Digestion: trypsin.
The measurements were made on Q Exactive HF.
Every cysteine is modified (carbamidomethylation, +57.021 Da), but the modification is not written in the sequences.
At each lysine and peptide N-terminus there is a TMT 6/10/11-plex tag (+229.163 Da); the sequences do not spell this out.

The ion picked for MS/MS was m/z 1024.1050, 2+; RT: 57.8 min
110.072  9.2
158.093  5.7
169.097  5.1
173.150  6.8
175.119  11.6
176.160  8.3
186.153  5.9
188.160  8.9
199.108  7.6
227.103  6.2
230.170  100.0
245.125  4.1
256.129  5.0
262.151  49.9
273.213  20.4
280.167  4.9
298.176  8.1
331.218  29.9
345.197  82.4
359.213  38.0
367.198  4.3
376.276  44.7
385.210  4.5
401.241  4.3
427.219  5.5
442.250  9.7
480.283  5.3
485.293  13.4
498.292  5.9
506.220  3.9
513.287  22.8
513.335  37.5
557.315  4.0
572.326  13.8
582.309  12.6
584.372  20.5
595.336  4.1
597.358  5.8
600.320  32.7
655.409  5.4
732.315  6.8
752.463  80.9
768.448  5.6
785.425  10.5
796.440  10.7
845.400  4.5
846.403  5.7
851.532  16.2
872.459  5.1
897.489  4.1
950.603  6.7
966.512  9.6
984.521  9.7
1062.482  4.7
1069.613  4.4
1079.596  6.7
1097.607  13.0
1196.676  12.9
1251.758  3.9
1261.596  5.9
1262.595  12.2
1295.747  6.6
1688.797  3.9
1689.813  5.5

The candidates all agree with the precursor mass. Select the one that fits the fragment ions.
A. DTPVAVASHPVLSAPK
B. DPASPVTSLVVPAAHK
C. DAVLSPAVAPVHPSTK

Option B: DPASPVTSLVVPAAHK. Count of matched b and y ions: 2 for A, 18 for B and 2 for C.

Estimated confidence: near certain
Fragment assignments: 376.276 [y1], 513.335 [y2], 584.372 [y3], 655.409 [y4], 752.463 [y5], 851.532 [y6], 950.603 [y7], 1251.758 [y10], 345.197 [b1], 442.250 [b2], 513.287 [b3], 600.320 [b4], 796.440 [b6], 897.489 [b7], 984.521 [b8], 1097.607 [b9], 1196.676 [b10], 1295.747 [b11], 582.309 [b4-H2O], 966.512 [b8-H2O], 1079.596 [b9-H2O], 485.293 [a3], 572.326 [a4], 768.448 [a6], 1069.613 [a9], 169.097 [internal-PA], 256.129 [internal-PAS], 280.167 [internal-PVT-H2O], 298.176 [internal-PVT], 385.210 [internal-SPVT], 401.241 [internal-VTSL], 498.292 [internal-PVTSL], 597.358 [internal-PVTSLV], 110.072 [imm. H], 230.170 [intact tag]
Another precursor seems to contribute: EPTLDSISELPEEDSR, charge 2, m/z 1023.51; its peaks: 175.119 [y1], 262.151 [y2], 506.220 [y4], 557.315 [b3], 732.315 [y6], 785.425 [b5], 845.400 [y7], 872.459 [b6], 1261.596 [y11]